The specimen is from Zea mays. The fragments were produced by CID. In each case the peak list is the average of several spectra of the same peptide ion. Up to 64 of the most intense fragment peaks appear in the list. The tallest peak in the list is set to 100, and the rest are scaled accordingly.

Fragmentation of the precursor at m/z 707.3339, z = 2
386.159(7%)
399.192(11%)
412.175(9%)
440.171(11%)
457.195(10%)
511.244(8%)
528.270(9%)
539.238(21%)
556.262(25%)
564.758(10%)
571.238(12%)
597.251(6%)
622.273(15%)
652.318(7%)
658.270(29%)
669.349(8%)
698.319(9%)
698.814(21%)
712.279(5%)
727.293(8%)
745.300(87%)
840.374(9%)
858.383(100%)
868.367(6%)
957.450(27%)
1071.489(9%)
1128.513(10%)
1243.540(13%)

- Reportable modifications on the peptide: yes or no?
  The answer is no.

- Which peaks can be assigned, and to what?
  y3 +HDK at 399.192 | y5 +GD at 571.238 | y6 +S at 658.270 | y7 +S at 745.300 | y8 +L at 858.383 | y9 +V at 957.450 | y10 +N at 1071.489 | y11 +G at 1128.513 | y11++ at 564.758 | y12 +D at 1243.540 | y12++ at 622.273 | b5 at 457.195 | b6 +V at 556.262 | b7 +L at 669.349 | y7-H2O at 727.293 | y8-H2O at 840.374 | b5-NH3 at 440.171 | b6-NH3 at 539.238 | b7-NH3 at 652.318 | a6 at 528.270 | precursor-H2O++ at 698.319 | precursor-NH3++ at 698.814 | internal-DGNV at 386.159

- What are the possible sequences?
  GIDGNVLSSGDHDK (almost certain, 99%)

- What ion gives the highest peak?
  Assignment for m/z 858.383: y8, i.e. the last 8 residues (LSSGDHDK), charge 1+.

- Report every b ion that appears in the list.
  b5, b6 and b7.